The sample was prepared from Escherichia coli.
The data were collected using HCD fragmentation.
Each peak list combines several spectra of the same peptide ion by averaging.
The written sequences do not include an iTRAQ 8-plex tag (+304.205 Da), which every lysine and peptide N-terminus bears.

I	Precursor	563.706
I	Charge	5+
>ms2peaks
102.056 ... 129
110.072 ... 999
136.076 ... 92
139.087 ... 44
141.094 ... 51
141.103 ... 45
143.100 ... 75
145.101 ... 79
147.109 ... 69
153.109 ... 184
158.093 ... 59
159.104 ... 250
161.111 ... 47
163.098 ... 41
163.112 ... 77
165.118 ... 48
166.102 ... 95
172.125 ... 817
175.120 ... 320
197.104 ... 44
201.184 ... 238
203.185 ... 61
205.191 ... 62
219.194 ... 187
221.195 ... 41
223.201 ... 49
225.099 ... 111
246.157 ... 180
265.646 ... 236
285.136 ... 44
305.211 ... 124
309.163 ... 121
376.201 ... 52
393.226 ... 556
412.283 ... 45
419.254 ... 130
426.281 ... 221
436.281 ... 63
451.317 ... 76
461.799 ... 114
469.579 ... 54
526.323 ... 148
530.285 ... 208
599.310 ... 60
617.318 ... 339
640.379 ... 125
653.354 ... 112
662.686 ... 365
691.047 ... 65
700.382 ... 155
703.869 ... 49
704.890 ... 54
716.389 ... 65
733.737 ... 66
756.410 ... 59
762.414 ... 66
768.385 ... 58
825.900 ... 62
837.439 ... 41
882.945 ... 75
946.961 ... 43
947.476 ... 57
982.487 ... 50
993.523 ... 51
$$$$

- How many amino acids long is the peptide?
  The peptide is 18 residues long.

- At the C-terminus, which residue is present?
  Arginine, R.

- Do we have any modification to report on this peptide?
  Modifications to report: none.

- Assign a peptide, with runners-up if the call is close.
  NKAELDEYREELVSHFAR
Confidence: high, 99%

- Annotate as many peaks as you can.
  immonium H = 110.07; y3 = 393.23; b11^3+ = 662.69; y5 = 617.32; y1 = 175.12; y4^2+ = 265.65; b2^2+ = 426.28; y4 = 530.29; y2 = 246.16; b12^3+ = 700.38; b4^2+ = 526.32; b1 = 419.25; immonium E = 102.06; b6^2+ = 640.38; intact tag = 305.21; y5^2+ = 309.16; b3^2+ = 461.80; SH internal = 225.10; immonium Y = 136.08; b14^3+ = 762.41; y6 = 716.39; y13^2+ = 825.90; y5-H2O = 599.31; y1-NH3 = 158.09; y12^2+ = 768.39; y15^2+ iso1 = 947.48; y11^3+ = 469.58; y3-NH3 = 376.20; b11^2+ = 993.52; y16^2+ = 982.49; y11^2+ = 703.87; SH-CO internal = 197.10; HF internal = 285.14; y15^2+ = 946.96

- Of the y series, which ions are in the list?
  y1, y2, y3, y4, y5, y6, y11, y12, y13, y15 and y16.

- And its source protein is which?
  Z-ring associated protein G (zapG, P0ADW3), residues 41 to 58.

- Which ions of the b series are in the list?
  b1, b2, b3, b4, b6, b11, b12 and b14.

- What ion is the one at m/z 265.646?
  The m/z 265.646 peak is y4^2+, meaning the last 4 residues (HFAR), charge 2+.